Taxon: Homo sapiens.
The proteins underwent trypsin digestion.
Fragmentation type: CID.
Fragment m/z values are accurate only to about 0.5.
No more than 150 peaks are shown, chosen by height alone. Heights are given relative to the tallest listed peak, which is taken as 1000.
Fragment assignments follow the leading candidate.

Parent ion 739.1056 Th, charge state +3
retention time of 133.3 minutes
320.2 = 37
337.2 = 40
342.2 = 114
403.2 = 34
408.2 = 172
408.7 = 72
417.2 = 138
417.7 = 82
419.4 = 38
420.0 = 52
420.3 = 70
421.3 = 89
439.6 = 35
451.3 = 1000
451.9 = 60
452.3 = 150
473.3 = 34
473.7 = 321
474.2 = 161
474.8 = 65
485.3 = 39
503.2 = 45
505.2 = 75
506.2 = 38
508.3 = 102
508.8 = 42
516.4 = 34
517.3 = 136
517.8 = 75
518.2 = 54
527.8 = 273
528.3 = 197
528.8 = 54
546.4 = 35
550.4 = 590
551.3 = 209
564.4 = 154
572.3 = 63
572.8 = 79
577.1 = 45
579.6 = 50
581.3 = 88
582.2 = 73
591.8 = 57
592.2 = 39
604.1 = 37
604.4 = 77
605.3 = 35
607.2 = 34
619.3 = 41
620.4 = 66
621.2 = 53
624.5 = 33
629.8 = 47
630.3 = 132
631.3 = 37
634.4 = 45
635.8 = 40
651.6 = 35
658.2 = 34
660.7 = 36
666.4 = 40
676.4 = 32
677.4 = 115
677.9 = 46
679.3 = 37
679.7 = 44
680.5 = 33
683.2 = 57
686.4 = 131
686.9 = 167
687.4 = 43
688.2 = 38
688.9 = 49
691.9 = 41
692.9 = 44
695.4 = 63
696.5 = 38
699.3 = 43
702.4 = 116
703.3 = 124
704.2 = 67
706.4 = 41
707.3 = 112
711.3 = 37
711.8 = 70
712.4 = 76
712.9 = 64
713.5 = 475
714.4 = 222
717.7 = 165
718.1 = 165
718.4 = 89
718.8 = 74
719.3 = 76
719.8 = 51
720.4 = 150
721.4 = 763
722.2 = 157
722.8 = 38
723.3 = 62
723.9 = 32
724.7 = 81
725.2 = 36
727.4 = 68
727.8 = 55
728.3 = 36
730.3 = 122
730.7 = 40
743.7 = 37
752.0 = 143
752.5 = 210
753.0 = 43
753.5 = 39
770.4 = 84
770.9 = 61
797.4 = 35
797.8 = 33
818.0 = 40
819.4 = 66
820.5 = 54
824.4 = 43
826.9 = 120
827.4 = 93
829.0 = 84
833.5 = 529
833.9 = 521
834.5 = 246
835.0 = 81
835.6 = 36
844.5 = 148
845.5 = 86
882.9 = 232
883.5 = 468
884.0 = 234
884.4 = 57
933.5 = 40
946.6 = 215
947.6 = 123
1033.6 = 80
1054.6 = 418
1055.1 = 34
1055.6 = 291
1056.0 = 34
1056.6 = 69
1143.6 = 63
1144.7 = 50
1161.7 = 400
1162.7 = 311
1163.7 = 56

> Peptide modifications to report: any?
Yes, it bears a TMTpro tag on the N-terminus and a TMTpro tag on K15.

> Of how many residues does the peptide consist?
It has 15 residues.

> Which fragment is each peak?
451.3: y1, 550.4: y2, 833.9: b13 2+, 713.5: y3, 883.5: b14 2+, 1054.6: y6, 1161.7: b9, 473.7: b7 2+, 1162.7: b9 M+1, 527.8: y6 2+, 884.0: y13 2+, 714.4: y3 M+1, 946.6: b7, 551.3: y2 M+1, 686.9: b11 2+, 720.4: b5, 844.5: y4, 752.0: b12 2+, 517.3: b8 2+, 947.6: b7 M+1, 702.4: b5-H2O, 677.4: b11-H2O 2+, 508.3: b8-H2O 2+, 421.3: a2, 581.3: b9 2+, 845.5: y4 M+1, 1033.6: b8, 619.3: b4

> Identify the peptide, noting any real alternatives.
(tmtpro)-GSGLTILSQPLMYVK(tmtpro)
Certainty: high
Next best: none in contention

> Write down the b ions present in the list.
b4, b5, b7, b8, b9, b11, b12, b13 and b14.

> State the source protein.
Mitochondrial carrier homolog 2 (MTCH2, Q9Y6C9), residues 11 to 25.

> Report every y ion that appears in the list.
y1, y2, y3, y4, y6 and y13.